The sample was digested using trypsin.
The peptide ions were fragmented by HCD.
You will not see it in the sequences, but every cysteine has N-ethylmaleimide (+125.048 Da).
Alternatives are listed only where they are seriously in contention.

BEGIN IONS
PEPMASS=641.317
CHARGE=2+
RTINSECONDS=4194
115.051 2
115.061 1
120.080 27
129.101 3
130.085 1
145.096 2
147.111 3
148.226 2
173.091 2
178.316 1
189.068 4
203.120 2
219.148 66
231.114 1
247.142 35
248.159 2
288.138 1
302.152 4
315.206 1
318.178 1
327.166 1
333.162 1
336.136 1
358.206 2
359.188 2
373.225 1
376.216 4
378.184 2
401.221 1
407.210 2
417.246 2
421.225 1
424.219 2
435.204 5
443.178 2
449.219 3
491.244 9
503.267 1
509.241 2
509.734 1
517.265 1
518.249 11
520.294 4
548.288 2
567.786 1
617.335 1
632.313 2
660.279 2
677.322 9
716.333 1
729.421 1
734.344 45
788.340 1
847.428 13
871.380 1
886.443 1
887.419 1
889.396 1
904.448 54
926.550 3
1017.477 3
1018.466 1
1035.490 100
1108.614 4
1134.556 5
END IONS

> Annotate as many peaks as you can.
y(9) at 1035.490; a(2) at 219.148; y(8) at 904.448; y(6) at 734.344; b(2) at 247.142; Imm-F at 120.080; y(7) at 847.428; y(9)(2+) at 518.249; y(4) at 491.244; y(5) at 677.322; b(4) at 435.204; y(10) at 1134.556; a(5) at 520.294; y(3) at 376.216; internal MG at 189.068; internal MGL at 302.152; y(9)-H2O at 1017.477; y(1)-H2O at 129.101; y(1) at 147.111; b(3) at 378.184; y(3)-NH3 at 359.188; y(9)-H2O(2+) at 509.241; b(5) at 548.288; y(3)-H2O at 358.206; y(7)(2+) at 424.219; y(2) at 248.159; prec-H2O(2+) at 632.313; a(4) at 407.210; internal VM-CO at 203.120; internal VM at 231.114; y(1)-NH3 at 130.085; y(6)-H2O at 716.333; y(8)-H2O at 886.443; y(8)-NH3 at 887.419; y(10)(2+) at 567.786; y(9)-NH3(2+) at 509.734; internal VMG at 288.138; y(9)-NH3 at 1018.466; internal VMGL at 401.221

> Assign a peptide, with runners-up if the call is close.
  FVMGLGWDQTK [firm]

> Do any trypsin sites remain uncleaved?
None were missed.

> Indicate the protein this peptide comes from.
BY PROTMAP: gi|472582460|gb|EMS20146.1| amidohydrolase family protein [Rhodosporidium toruloides NP11] gi|647402412|emb|CDR48666.1| RHTO0S19e01992g1_1 [Rhodosporidium toruloides] (FGENESH: predicted gene_13.230, A0A0K3CLK1, Rhodotorula toruloides), residues 193 to 203 (not unique: other genes encoding it, 3).

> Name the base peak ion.
The peak at m/z 1035.490 is the ion y(9), which here means the last 9 residues (MGLGWDQTK), charge 1+.